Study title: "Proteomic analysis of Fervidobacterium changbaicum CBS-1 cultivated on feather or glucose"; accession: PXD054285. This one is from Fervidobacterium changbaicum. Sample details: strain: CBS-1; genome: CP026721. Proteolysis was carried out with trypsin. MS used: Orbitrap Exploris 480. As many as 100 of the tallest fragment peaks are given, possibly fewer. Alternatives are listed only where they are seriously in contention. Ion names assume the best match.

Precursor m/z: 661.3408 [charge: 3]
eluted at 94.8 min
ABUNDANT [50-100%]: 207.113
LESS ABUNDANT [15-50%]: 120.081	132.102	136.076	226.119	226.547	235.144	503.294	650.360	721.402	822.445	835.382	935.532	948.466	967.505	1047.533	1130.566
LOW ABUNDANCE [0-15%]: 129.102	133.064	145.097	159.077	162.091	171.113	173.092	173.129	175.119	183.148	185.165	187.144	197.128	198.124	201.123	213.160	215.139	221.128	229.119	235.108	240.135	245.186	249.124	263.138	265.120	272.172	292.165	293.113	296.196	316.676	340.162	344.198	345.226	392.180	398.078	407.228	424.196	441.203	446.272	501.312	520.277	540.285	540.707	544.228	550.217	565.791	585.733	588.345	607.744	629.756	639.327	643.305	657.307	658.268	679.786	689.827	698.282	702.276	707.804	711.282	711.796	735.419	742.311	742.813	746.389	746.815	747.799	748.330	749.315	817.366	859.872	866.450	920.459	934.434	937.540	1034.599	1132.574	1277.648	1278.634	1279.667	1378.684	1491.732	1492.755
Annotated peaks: {"120.081": "F immonium", "136.076": "Y immonium", "175.119": "y1", "235.144": "a2", "263.138": "b2", "272.172": "y2", "392.180": "b3", "501.312": "y4", "565.791": "y9^2", "588.345": "y5", "639.327": "y10^2", "735.419": "y6", "746.389": "y12^2", "866.450": "y7", "967.505": "y8", "1130.566": "y9", "1277.648": "y10", "1378.684": "y11"}
Candidate peptides: {"VYEVLTFYTMFSTKPR": 0.99}
Theoretical neutral mass: 1981.0019 Da; Intensity explained: 25%; Backbone bonds with an ion: 13 of 15; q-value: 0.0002; Source protein: NAD(P)H-dependent oxidoreductase subunit E (CBS1_03030, A0ABX5QUL9); Position in protein: 59-74; Neutral mass: 1981.001 Da; Stretches of unproven order: V1-Y2, T13-K14